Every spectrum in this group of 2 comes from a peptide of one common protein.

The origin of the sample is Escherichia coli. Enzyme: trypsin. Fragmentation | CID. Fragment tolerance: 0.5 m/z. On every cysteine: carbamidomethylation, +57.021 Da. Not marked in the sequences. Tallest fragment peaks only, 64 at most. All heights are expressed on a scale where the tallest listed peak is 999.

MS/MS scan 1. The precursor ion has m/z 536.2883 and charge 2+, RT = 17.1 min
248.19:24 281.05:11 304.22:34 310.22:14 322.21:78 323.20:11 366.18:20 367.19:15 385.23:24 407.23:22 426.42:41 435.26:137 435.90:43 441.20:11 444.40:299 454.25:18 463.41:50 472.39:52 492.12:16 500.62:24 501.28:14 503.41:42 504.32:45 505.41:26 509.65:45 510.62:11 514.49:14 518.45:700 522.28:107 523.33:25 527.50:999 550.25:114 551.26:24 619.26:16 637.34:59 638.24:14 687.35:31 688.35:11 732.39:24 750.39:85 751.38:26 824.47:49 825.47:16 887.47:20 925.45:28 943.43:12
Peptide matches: {"AIHLDHHTK": 0.99}
Peak annotations:
248.19  y2
304.22  b3-H2O
322.21  b3
385.23  y3
407.23  a4
435.26  b4
444.40  y7++
504.32  y4-H2O
522.28  y4
523.33  y4 iso1
527.50  parent-H2O++
550.25  b5
551.26  b5 iso1
637.34  y5
638.24  y5 iso1
687.35  b6
688.35  b6 iso1
732.39  y6-H2O
750.39  y6
751.38  y6 iso1
824.47  b7
825.47  b7 iso1
887.47  y7
925.45  b8

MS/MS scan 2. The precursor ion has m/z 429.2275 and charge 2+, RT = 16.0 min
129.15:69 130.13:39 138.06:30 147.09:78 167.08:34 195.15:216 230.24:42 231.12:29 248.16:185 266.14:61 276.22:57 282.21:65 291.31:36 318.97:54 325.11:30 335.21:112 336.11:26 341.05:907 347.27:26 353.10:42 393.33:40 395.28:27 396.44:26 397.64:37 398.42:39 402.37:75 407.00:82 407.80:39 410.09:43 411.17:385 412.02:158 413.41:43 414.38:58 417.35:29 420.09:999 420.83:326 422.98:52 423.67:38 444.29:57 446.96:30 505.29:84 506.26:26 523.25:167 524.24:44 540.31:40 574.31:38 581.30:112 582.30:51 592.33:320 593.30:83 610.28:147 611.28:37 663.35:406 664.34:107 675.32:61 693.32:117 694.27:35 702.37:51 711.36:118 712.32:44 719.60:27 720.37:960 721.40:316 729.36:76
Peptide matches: {"HGASGLSTK": 0.99}
Peak annotations:
147.09  y1
167.08  a2
195.15  b2
230.24  y2-H2O
248.16  y2
266.14  b3
325.11  a4
335.21  y3
353.10  b4
410.09  b5
420.09  parent-H2O++
505.29  y5
506.26  y5 iso1
523.25  b6
524.24  b6 iso1
574.31  y6-H2O
592.33  y6
593.30  y6 iso1
610.28  b7
611.28  b7 iso1
663.35  y7
664.34  y7 iso1
693.32  b8-H2O
694.27  b8-H2O iso1
702.37  y8-H2O
711.36  b8
712.32  b8 iso1
720.37  y8
721.40  y8 iso1

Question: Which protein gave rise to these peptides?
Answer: D-tagatose-1,6-bisphosphate aldolase subunit GatY (gatY, Q8X4R2).

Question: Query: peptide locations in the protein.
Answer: AIHLDHHTK (78-86), HGASGLSTK (208-216).

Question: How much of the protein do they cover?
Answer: 18 of the 284 residues, or 6%.